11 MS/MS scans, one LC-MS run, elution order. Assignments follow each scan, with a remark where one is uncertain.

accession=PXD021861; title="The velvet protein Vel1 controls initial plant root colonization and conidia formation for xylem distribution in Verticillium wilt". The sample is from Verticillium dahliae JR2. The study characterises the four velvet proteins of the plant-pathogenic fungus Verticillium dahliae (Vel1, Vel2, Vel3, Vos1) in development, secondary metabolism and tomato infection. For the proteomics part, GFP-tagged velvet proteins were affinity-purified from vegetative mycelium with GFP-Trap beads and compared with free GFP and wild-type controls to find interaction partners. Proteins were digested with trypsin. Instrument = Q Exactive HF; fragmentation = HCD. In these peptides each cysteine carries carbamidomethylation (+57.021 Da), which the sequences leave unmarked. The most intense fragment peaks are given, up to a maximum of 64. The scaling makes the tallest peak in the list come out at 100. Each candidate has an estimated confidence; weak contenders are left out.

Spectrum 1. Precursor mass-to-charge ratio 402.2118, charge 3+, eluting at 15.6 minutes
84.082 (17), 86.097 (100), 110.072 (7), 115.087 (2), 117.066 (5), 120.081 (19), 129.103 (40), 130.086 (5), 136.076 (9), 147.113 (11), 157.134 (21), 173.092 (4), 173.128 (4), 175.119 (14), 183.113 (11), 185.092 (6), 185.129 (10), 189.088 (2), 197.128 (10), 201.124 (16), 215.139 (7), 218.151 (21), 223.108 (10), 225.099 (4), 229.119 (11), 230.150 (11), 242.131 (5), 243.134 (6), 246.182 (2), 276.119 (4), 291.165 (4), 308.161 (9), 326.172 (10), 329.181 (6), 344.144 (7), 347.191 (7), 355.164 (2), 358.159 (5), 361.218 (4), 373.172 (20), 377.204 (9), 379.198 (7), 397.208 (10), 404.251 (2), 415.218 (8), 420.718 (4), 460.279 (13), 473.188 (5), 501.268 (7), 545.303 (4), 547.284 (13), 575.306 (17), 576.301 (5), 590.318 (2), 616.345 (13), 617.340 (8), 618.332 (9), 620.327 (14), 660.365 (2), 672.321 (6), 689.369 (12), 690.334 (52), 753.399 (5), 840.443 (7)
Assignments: 175.119 [y1]; 545.303 [y4]; 616.345 [y5]; 753.399 [y6]; 377.204 [y6^2]; 840.443 [y7]; 420.718 [y7^2]; 201.124 [b2]; 183.113 [b2-H2O]; 173.128 [a2]; 86.097 [L/I immonium]; 110.072 [H immonium]; 136.076 [Y immonium]
Suggested sequence: ISYSHAQLER via the M+1 peak
How sure: 90%
Molecular formula: C52H82N16O17

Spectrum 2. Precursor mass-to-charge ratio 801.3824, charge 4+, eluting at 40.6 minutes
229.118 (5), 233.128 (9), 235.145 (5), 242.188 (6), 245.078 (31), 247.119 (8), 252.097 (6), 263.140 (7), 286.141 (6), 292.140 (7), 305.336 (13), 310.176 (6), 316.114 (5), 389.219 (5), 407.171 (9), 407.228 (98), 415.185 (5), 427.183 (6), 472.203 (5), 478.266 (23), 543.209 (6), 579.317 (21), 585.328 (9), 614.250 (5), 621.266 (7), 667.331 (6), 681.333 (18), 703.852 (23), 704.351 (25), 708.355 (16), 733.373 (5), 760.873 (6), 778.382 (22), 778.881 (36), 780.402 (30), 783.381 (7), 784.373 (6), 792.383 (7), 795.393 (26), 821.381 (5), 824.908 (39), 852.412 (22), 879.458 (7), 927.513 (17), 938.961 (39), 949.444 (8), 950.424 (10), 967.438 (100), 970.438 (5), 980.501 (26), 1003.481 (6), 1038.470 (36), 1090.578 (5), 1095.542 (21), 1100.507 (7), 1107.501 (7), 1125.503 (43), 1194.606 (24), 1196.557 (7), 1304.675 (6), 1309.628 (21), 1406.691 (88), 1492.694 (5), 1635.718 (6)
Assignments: 310.176 [y2]; 407.228 [y3]; 478.266 [y4]; 579.317 [y5]; 708.355 [y6]; 795.393 [y7]; 852.412 [y8]; 967.438 [y9]; 1038.470 [y10]; 1125.503 [y11]; 1196.557 [y12]; 1406.691 [b12]; 703.852 [b12^2]; 389.219 [y3-H2O]; 949.444 [y9-H2O]; 950.424 [y9-NH3]; 1107.501 [y11-H2O]; 229.118 [int LD]; 235.145 [int VY-CO]; 245.078 [int DE]; 263.140 [int VY]; 286.141 [int GLD]; 316.114 [int DEA]; 415.185 [int GLDE]; 704.351 [b12^2 M+1]
Suggested sequence: IELDDDKVYVDTDAGLDEASAN[Deamidated]GSETAPYK
How sure: 90%
Molecular formula: C136H208N32O57
Precursor mass error: +20.1 ppm

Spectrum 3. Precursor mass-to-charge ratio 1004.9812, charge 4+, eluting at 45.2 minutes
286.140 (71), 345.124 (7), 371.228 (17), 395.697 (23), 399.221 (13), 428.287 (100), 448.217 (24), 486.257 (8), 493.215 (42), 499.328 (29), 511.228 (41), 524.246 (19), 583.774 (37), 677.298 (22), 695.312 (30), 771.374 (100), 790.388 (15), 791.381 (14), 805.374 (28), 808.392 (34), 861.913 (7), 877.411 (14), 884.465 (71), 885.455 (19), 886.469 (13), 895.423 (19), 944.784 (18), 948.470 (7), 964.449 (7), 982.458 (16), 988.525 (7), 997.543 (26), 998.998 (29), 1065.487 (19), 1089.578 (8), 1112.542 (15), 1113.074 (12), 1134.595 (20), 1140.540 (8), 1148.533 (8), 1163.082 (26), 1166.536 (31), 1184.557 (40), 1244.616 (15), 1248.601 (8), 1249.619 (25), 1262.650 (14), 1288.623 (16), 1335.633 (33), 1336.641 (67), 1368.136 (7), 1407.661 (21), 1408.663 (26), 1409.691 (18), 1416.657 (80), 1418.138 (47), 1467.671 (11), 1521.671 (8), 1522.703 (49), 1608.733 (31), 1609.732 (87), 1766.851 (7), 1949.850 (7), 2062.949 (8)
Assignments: 771.374 [y7]; 884.465 [y8]; 997.543 [y9]; 1134.595 [y10]; 1262.650 [y11]; 948.470 [y17^2]; 998.998 [y18^2]; 1112.542 [y20^2]; 1163.082 [y21^2]; 1244.616 [y22^2]; 1368.136 [y24^2]; 1416.657 [y25^2]; 944.784 [y25^3]; 511.228 [b5]; 695.312 [b7]; 808.392 [b8]; 895.423 [b9]; 448.217 [b9^2]; 982.458 [b10]; 1184.557 [b12]; 1407.661 [y25-H2O^2]; 493.215 [b5-H2O]; 677.298 [b7-H2O]; 790.388 [b8-H2O]; 791.381 [b8-NH3]; 395.697 [b8-H2O^2]; 877.411 [b9-H2O]; 964.449 [b10-H2O]; 1065.487 [b11-H2O]; 1166.536 [b12-H2O]; 583.774 [b12-H2O^2]; 345.124 [int PCS]
Suggested sequence: HTNSAPSISSTTPCSYTNLTENATAFQHILPSSTSHR via the M+1 peak
How sure: 90%
Molecular formula: C169H263N51O61S

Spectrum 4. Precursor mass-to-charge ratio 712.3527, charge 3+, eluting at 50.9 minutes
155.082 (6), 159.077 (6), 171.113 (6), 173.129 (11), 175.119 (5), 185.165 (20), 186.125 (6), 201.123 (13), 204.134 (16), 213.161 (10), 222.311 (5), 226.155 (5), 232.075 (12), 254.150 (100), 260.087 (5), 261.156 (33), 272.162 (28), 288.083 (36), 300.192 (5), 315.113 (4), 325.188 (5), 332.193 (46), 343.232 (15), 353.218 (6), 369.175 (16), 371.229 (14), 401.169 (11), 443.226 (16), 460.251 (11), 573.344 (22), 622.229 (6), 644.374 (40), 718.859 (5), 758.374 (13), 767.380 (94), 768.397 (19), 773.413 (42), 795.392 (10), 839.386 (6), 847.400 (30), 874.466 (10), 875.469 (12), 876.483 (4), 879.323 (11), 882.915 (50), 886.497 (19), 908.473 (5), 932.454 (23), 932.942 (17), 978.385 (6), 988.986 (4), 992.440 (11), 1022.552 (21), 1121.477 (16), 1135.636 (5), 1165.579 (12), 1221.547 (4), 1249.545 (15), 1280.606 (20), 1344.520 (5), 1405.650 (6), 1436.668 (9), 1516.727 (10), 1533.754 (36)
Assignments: 204.134 [y2]; 261.156 [y3]; 332.193 [y4]; 460.251 [y5]; 573.344 [y6]; 644.374 [y7]; 773.413 [y8]; 886.497 [y9]; 1165.579 [y11]; 1280.606 [y12]; 718.859 [y14^2]; 1533.754 [y15]; 767.380 [y15^2]; 847.400 [y16^2]; 882.915 [y17^2]; 932.454 [y18^2]; 988.986 [y19^2]; 159.077 [b2]; 272.162 [b3]; 371.229 [b4]; 1121.477 [b11]; 1249.545 [b12]; 186.125 [y2-H2O]; 443.226 [y5-NH3]; 1516.727 [y15-NH3]; 758.374 [y15-H2O^2]; 254.150 [b3-H2O]; 353.218 [b4-H2O]; 343.232 [a4]; 155.082 [int PG]; 171.113 [int VA]; 173.129 [int SL-CO]; 185.165 [int LV-CO]; 201.123 [int SL]; 213.161 [int LV]; 232.075 [int AC]; 300.192 [int SLV]; 315.113 [int CPG]; 369.175 [int PGVD]
Suggested sequence: ASLVACPGVDEQLEALQAGGK with a sodium ion in place of a proton (+21.982 Da); the site is not settled
How sure: 90%

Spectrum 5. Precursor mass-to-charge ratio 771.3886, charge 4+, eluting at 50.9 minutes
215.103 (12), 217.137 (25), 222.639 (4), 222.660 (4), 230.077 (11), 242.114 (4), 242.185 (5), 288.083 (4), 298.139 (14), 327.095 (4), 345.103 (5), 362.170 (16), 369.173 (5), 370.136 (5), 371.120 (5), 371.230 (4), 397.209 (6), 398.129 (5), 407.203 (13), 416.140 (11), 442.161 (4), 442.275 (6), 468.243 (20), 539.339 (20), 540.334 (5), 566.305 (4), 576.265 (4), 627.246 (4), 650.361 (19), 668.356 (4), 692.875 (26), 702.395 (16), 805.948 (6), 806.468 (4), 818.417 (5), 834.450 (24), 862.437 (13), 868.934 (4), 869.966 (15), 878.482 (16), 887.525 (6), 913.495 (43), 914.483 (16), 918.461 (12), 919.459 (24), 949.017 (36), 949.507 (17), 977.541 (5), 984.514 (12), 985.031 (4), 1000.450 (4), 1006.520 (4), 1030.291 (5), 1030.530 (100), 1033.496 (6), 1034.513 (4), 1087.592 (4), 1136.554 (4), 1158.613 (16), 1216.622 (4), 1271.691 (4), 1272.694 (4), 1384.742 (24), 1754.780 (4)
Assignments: 887.525 [y8]; 1384.742 [y13]; 692.875 [y13^2]; 215.103 [b2]; 362.170 [b3]; 576.265 [b5]
Suggested sequence: VDFVDVEYSDENTALPAEEASQNVALKK via the M+1 peak
How sure: 55%

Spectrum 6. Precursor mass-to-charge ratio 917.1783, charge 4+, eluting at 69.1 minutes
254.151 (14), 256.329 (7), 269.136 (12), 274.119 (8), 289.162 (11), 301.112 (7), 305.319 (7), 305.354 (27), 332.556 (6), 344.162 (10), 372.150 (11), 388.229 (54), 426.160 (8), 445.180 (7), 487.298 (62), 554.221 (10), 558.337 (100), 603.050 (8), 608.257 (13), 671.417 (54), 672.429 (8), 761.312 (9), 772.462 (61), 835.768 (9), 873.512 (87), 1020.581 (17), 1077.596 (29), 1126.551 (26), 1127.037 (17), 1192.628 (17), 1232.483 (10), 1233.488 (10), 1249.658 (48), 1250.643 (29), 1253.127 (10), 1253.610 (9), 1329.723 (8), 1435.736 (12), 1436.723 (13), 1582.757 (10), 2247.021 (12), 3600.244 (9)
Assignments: 289.162 [y2]; 388.229 [y3]; 487.298 [y4]; 558.337 [y5]; 671.417 [y6]; 772.462 [y7]; 873.512 [y8]; 1020.581 [y9]; 1077.596 [y10]; 1192.628 [y11]; 1249.658 [y12]; 1435.736 [y14]; 1582.757 [y15]; 372.150 [b4]; 426.160 [b5-NH3]; 554.221 [b6-NH3]; 1232.483 [b12-H2O]; 1233.488 [b12-NH3]; 274.119 [int SW]; 301.112 [int NGE]
Suggested sequence: ANGEAQTCGPYTVTSSWSGQFGEGN[Deamidated]GFTTLAVVNR via the M+1 peak
How sure: 90%
Molecular formula: C157H234N44O56S

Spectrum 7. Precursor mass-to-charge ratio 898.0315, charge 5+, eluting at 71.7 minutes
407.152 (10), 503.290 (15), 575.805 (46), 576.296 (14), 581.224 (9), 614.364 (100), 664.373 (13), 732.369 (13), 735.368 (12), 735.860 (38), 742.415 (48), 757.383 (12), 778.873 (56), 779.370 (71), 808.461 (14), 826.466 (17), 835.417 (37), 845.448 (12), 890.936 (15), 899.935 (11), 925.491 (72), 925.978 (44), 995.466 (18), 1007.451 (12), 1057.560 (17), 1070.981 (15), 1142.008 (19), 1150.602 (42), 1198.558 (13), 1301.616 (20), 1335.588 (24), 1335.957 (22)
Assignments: 503.290 [y4]; 732.369 [y6]; 845.448 [y7]; 1150.602 [y10]; 575.805 [y10^2]; 735.368 [y13^2]; 778.873 [y14^2]; 835.417 [y15^2]; 581.224 [b5]; 1070.981 [b18^2]; 1142.008 [b20^2]; 1198.558 [b21^2]; 890.936 [y16-NH3^2]; 1335.588 [b11-H2O]; 779.370 [y14^2 M+1]
Suggested sequence: AEQDHVFTFYDSLSKDEQAALYQQLSGFDPAHINDITNR via the M+2 peak
How sure: 80%
Next best: AEQDHVFTFYDSLSKDEQAALYQQ[Deamidated]LSGFDPAHINDITNR via the M+1 peak 5%

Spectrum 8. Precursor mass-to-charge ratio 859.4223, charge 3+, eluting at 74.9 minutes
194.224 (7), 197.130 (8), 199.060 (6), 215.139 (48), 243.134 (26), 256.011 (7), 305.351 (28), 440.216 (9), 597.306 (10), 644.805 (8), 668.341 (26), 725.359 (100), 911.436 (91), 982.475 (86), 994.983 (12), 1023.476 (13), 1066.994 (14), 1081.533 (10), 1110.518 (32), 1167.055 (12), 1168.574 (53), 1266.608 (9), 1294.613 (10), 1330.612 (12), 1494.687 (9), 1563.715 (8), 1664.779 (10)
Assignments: 668.341 [y10^2]; 1023.476 [b9]; 1110.518 [b10]
Suggested sequence: IAIDEAHCISEWGHDFRKDFK via the M+2 peak
How sure: 55%

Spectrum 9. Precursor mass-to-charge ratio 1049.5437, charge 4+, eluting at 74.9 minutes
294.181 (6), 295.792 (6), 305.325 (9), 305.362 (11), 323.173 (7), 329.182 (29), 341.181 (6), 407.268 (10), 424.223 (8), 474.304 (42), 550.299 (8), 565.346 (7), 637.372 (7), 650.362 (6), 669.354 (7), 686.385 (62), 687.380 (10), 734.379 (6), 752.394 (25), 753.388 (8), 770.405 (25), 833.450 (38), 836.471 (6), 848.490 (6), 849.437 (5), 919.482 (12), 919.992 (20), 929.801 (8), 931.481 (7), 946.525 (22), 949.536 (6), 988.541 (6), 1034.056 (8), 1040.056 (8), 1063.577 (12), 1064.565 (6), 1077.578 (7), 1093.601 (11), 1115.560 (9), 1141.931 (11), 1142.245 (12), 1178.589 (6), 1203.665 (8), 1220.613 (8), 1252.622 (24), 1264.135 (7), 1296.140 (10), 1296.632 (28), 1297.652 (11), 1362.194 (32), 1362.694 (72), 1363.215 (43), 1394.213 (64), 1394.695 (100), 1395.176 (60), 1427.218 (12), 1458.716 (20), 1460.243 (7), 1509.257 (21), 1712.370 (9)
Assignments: 474.304 [y4]; 686.385 [y6]; 833.450 [y7]; 946.525 [y8]; 1093.601 [y9]; 919.482 [y16^2]; 1252.622 [y22^2]; 1296.140 [y23^2]; 1394.213 [y25^2]; 929.801 [y25^3]; 329.182 [b3]; 669.354 [b7]; 770.405 [b8]; 1063.577 [b11]; 1220.613 [y22-CH4SO^2]; 1264.135 [y23-CH4SO^2]; 1362.194 [y25-CH4SO^2]; 550.299 [b6-H2O]; 752.394 [b8-H2O]; 753.388 [b8-NH3]; 849.437 [b9-H2O]; 1460.243 [b30-NH3^2]; 294.181 [int PPV]; 341.181 [int TPAA]; 407.268 [int PPVL]; 424.223 [int YFL]; 919.992 [y16^2 M+1]; 1296.632 [y23^2 M+1]; 1362.694 [y25-CH4SO^2 M+1]
Suggested sequence: VQTPAATTPPVLTGAPVSGM[Oxidation]AYLDRPAEAGYFLFPDLSVR via the M+3 peak
How sure: 90%
Molecular formula: C191H295N47O57S

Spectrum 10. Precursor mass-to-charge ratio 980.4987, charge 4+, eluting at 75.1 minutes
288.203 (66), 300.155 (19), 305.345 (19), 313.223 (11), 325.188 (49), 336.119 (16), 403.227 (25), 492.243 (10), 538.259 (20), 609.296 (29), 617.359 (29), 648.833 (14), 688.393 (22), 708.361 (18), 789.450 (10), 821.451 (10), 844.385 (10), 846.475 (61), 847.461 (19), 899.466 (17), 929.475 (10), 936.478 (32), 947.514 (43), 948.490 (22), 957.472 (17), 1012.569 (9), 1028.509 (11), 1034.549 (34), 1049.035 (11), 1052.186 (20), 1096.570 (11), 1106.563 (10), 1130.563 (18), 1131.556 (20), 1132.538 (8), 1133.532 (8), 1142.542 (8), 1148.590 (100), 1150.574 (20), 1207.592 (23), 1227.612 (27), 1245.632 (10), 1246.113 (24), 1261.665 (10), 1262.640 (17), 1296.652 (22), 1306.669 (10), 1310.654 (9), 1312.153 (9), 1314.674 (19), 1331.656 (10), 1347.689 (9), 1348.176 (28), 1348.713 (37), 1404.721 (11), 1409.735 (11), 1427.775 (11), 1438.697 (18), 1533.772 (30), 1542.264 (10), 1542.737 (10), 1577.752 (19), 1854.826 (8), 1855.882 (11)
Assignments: 538.259 [y4]; 609.296 [y5]; 708.361 [y6]; 821.451 [y7]; 936.478 [y8]; 1306.669 [y12]; 1142.542 [b10]; 1296.652 [b12]; 648.833 [b12^2]; 1150.574 [b21^2]; 1207.592 [b22^2]; 1245.632 [y23-NH3^2]; 1331.656 [y25-NH3^2]
Suggested sequence: ADSDVWAQLRPGDVIHVETPLNPTGEALDLVAYAER via the M+1 peak
How sure: 85%
Molecular formula: C173H269N47O57

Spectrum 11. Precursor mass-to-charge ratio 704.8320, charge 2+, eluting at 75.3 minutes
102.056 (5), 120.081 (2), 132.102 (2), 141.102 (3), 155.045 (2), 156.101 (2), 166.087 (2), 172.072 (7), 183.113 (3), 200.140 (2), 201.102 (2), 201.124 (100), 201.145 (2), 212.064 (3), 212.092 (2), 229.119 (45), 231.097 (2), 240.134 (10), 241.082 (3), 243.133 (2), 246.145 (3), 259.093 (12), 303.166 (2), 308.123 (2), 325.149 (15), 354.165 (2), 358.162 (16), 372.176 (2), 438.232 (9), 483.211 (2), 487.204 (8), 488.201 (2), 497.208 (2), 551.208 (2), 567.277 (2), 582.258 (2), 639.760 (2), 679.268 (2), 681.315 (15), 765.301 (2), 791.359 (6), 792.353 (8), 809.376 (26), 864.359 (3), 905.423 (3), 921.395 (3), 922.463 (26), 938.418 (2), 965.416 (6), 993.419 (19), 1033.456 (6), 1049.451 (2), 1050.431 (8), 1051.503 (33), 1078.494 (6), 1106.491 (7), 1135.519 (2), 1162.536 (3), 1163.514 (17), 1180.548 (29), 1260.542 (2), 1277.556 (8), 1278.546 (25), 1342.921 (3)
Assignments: 132.102 [y1]; 246.145 [y2]; 303.166 [y3]; 567.277 [y5]; 681.315 [y6]; 809.376 [y7]; 922.463 [y8]; 1051.503 [y9]; 1180.548 [y10]; 229.119 [b2]; 358.162 [b3]; 487.204 [b4]; 993.419 [b8]; 1106.491 [b9]; 1163.514 [b10]; 1277.556 [b11]; 791.359 [y7-H2O]; 792.353 [y7-NH3]; 905.423 [y8-NH3]; 1162.536 [y10-H2O]; 1260.542 [b11-NH3]; 201.124 [a2]; 965.416 [a8]; 1135.519 [a10]; 172.072 [int GN]; 231.097 [int EE-CO]; 241.082 [int EE-H2O]; 243.133 [int LE]; 259.093 [int EE]; 354.165 [int LEE-H2O]; 372.176 [int LEE]; 102.056 [E immonium]
Suggested sequence: DLEELQNEIGNI + a sodium ion in place of a proton (+21.982 Da) (site open)
How sure: 90%